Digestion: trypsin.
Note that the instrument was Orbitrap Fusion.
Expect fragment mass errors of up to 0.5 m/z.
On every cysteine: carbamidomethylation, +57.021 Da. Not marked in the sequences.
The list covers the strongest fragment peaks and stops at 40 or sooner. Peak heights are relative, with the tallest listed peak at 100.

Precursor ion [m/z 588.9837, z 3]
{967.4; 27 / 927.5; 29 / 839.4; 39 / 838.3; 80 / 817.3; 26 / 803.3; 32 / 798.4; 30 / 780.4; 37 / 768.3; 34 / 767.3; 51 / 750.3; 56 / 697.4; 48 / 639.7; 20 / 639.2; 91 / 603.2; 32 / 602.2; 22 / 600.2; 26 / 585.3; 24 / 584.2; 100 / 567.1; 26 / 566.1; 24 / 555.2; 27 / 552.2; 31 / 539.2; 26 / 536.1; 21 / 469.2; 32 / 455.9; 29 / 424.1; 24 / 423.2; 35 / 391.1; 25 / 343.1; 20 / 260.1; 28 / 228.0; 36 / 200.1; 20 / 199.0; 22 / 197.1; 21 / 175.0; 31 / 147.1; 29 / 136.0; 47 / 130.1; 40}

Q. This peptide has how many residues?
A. 15 residues in total.

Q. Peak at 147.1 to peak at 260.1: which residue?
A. Spacing 113.0 -> leucine or isoleucine (L/I), residue mass 113.1.

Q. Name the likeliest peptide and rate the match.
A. KLNIDLTEAQSEYLK (0.99)

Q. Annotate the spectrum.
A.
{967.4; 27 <y(8)> / 927.5; 29 <b(8)> / 839.4; 39 <y(7) isotope> / 838.3; 80 <y(7)> / 817.3; 26 <none> / 803.3; 32 <none> / 798.4; 30 <b(7)> / 780.4; 37 <none> / 768.3; 34 <none> / 767.3; 51 <y(6)> / 750.3; 56 <none> / 697.4; 48 <b(6)> / 639.7; 20 <none> / 639.2; 91 <y(5)> / 603.2; 32 <none> / 602.2; 22 <none> / 600.2; 26 <none> / 585.3; 24 <b(5) isotope> / 584.2; 100 <b(5)> / 567.1; 26 <none> / 566.1; 24 <none> / 555.2; 27 <b(10)-NH3²⁺ or b(10)-H2O²⁺> / 552.2; 31 <y(4)> / 539.2; 26 <none> / 536.1; 21 <none> / 469.2; 32 <b(4)> / 455.9; 29 <none> / 424.1; 24 <none> / 423.2; 35 <y(3)> / 391.1; 25 <b(7)-NH3²⁺ or b(7)-H2O²⁺> / 343.1; 20 <none> / 260.1; 28 <y(2)> / 228.0; 36 <none> / 200.1; 20 <none> / 199.0; 22 <none> / 197.1; 21 <none> / 175.0; 31 <none> / 147.1; 29 <y(1)> / 136.0; 47 <imm. Y> / 130.1; 40 <none>}

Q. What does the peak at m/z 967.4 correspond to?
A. The peak at m/z 967.4 belongs to y(8), i.e. the last 8 residues (EAQSEYLK), charge 1+.

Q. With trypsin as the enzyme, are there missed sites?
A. The number of missed sites is 1: after K1.

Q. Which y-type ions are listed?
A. y1, y2, y3, y4, y5, y6, y7 and y8.